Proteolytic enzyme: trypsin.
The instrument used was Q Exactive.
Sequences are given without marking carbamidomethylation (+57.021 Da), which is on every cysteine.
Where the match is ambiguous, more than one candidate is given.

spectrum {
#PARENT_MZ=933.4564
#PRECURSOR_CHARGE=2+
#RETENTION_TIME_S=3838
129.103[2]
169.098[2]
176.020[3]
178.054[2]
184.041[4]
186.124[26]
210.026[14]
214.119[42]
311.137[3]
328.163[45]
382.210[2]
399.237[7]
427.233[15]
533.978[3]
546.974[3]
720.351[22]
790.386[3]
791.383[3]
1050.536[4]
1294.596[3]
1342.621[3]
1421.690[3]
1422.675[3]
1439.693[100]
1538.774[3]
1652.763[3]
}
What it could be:
1. NVNVPYETANQEMTKK, very likely
Modifications: none | Molecular formula: C79H128N22O28S | Calculated monoisotopic mass: 1864.8989 Da | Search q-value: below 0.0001 | Precursor neutral mass: 1864.898 Da
Identified fragments: 129.103: y1-H2O, 186.124: a2, 214.119: b2, 311.137: b3-NH3, 328.163: b3, 399.237: a4, 427.233: b4, 720.351: y12++, 1050.536: y9, 1342.621: y11, 1421.690: y12-H2O, 1422.675: y12-NH3, 1439.693: y12, 1538.774: y13